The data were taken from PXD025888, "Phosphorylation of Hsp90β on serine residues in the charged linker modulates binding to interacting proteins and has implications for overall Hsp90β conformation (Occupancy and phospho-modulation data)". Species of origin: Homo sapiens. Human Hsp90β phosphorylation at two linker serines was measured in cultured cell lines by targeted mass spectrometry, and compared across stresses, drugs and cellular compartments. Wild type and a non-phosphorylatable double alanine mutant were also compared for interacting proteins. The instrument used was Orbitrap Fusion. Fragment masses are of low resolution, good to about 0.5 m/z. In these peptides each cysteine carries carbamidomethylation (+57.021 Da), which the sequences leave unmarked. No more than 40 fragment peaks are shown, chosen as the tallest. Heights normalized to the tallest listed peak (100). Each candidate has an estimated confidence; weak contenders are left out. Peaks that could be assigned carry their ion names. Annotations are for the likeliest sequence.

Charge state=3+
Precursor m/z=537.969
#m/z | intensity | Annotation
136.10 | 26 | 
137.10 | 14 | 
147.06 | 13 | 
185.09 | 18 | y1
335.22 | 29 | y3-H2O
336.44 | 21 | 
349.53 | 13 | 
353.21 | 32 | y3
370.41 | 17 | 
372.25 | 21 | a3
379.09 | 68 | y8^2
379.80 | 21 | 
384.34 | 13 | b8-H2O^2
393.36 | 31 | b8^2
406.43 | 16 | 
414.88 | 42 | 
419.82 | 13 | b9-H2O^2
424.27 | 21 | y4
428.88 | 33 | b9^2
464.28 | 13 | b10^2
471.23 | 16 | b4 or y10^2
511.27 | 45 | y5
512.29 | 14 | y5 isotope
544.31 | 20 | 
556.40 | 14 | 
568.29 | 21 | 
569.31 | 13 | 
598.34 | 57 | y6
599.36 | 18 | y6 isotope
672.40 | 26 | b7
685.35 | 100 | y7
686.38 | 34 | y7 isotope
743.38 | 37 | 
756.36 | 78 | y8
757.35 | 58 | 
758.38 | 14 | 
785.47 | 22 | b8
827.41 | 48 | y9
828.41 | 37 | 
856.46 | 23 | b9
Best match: R(+10.01)K(+8.01)PASGGLAASSSAPAR(+10.01) (prob. 99%)
Modified residues: a heavy SILAC label on R1, a heavy SILAC label on K2 and a heavy SILAC label on R17; Monoisotopic mass: 1610.8847 Da; Share of listed intensity explained: 66%; Bond coverage: 9 of 16; Order not shown by the fragments: R1-G7, P15-A16